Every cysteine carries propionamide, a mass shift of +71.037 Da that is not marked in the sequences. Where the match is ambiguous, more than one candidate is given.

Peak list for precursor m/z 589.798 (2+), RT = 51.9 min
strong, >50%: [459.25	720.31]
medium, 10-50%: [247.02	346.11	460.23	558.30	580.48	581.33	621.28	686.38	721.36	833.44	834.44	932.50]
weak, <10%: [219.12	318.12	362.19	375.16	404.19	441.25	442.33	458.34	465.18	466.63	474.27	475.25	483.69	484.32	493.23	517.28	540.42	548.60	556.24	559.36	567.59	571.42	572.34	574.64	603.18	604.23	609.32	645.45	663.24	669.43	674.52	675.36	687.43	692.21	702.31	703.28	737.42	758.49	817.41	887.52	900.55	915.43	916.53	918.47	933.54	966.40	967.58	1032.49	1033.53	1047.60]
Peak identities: 362.19 is y3 +TNK, 459.25 is y4 +P, 558.30 is y5 +V, 686.38 is y6 +Q, 833.44 is y7 +F, 932.50 is y8 +V, 1047.60 is y9 +D, 247.02 is b2 +MD, 346.11 is b3 +V, 493.23 is b4 +F, 621.28 is b5 +Q, 720.31 is b6 +V, 817.41 is b7 +P, 918.47 is b8 +T, 1032.49 is b9 +N, 441.25 is y4-H2O, 669.43 is y6-NH3, 915.43 is y8-NH3, 603.18 is b5-H2O, 702.31 is b6-H2O, 219.12 is a2, 318.12 is a3, 465.18 is a4, 580.48 is prec-H2O(2+), 460.23 is y4 iso1, 559.36 is y5 iso1, 687.43 is y6 iso1, 721.36 is b6 iso1, 834.44 is y7 iso1, 916.53 is y8-NH3 iso1, 933.54 is y8 iso1, 1033.53 is b9 iso1
ID: MDVFQVPTNK (very strong)
Mods: none; Chemical formula: C52H83N13O16S; Calculated monoisotopic mass: 1177.5801 Da; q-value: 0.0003; Source protein: Protein translocase subunit SecA 1 (secA1, Q18CN0); Protein positions: 386-395; Organism: Clostridioides difficile; Precursor neutral mass: 1177.581 Da; Residues the ladder does not order: none

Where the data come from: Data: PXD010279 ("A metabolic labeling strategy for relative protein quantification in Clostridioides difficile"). The sample was sourced from Clostridioides difficile 630. Digestion of the proteins employed trypsin. Precursors were fragmented using CID; instrument: LTQ Orbitrap Velos. Fragment m/z values are accurate only to about 0.5.